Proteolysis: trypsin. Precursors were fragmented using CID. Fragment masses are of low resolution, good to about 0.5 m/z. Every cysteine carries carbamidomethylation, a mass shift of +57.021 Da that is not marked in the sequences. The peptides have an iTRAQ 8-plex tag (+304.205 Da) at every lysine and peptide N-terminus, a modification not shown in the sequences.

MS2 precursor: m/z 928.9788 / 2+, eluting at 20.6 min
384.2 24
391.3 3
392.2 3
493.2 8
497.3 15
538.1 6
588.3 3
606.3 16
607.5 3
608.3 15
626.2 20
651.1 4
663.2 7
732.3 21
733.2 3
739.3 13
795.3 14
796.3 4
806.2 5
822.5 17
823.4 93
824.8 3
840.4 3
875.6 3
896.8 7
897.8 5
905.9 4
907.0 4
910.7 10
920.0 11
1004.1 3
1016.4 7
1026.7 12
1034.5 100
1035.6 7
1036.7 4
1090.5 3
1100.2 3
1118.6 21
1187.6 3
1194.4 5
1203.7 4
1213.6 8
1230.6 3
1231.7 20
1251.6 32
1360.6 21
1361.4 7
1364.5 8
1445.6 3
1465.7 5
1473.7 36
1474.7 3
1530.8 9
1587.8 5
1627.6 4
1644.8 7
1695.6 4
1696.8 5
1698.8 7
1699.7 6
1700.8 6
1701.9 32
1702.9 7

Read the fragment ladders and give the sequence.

Precursor m/z 928.9788 at 2+ works out to 1855.943 Da neutral mass.

y series from the C-terminal end, starting value H2O + H+ (19.018):
y ion 384.2: +365.2 = residues not identified by this step
y ion 497.3: +113.1 = L/I
y ion 626.2: +128.9 = E
y ion 739.3: +113.1 = L/I
y ion 840.4: +101.1 = T
y ion 1034.5: +194.1 = a gap (could be G + H, or P + P, in either order)
y ion 1194.4: +159.9 = C(+57.02)
y ion 1251.6: +57.2 = G
y ion 1364.5: +112.9 = L/I
y ion 1465.7: +101.2 = T
MH+ minus the last y ion: 391.3 = S with the terminal +304.21

b series (read from the N-terminus; start 1.007, a proton):
b2 493.2: +492.2 = a gap (could be G + M, or S + T, after taking off the terminal +304.21, in either order)
b3 606.3: +113.1 = L/I
b4 663.2: +56.9 = G
b5 823.4: +160.2 = C(+57.02)
b ion 1118.6: +295.2 = residues not identified by this step
b ion 1231.7: +113.1 = L/I
b ion 1360.6: +128.9 = E
b ion 1473.7: +113.1 = L/I
b ion 1530.8: +57.1 = G
b ion 1587.8: +57.0 = G
b ion 1644.8: +57.0 = G
b ion 1701.9: +57.1 = G
Beyond the last b ion, up to the whole peptide (MH+, less water): 137.0 = H

Sequence with mass gaps: STLGC[gap 194.1]TLELGGGGH. Each L may be isoleucine.

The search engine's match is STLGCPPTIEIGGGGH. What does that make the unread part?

The gap of 194.1 is PP, calculated 194.106.
Total: 1855.941 Da calculated, 1855.943 Da from the precursor.

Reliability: secure
Ion assignments: y5+ (384.2), b2+ (493.2), y6+ (497.3), b3-H2O+ (588.3), b3+ (606.3), y7-H2O+ (608.3), y7+ (626.2), b4+ (663.2), y8+ (739.3), a5+ (795.3), y9-H2O+ (822.5), b5+ (823.4), y9+ (840.4), precursor-H2O++ (920.0), y11-H2O+ (1016.4), y11+ (1034.5), y11+ isotope (1035.6), a8+ (1090.5), b8+ (1118.6), y12+ (1194.4), a9+ (1203.7), b9-H2O+ (1213.6), b9+ (1231.7), y13+ (1251.6), b10+ (1360.6), b10+ isotope (1361.4), y14+ (1364.5), y15+ (1465.7), b11+ (1473.7), b11+ isotope (1474.7), b12+ (1530.8), b13+ (1587.8), b14+ (1644.8), b15+ (1701.9), b15+ isotope (1702.9)